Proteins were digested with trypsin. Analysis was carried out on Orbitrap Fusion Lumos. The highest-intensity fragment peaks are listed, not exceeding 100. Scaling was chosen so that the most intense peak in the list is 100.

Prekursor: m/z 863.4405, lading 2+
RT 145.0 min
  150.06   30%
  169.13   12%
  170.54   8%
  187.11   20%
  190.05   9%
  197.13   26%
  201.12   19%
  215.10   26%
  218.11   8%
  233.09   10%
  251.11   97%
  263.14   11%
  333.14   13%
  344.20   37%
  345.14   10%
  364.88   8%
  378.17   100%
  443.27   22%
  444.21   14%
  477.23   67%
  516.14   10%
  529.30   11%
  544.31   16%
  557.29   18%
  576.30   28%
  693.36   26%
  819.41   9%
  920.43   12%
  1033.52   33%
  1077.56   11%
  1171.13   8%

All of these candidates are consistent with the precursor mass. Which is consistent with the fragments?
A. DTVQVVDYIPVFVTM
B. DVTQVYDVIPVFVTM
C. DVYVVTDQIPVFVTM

Pick C, DVYVVTDQIPVFVTM.

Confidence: 0.99
Peaks accounted for: y1+ +M 150.06; y2+ +T 251.11; y6+ 693.36; b2+ +DV 215.10; b3+ +Y 378.17; b4+ +V 477.23; b5+ +V 576.30; b8+ +TDQ 920.43; b9+ +I 1033.52; y2-H2O+ 233.09; a2+ 187.11; internal PV-CO 169.13; internal PV 197.13; internal VT 201.12; internal VY 263.14; internal PVF 344.20; internal PVFV 443.27; internal VTDQ 444.21; internal PVFVT 544.31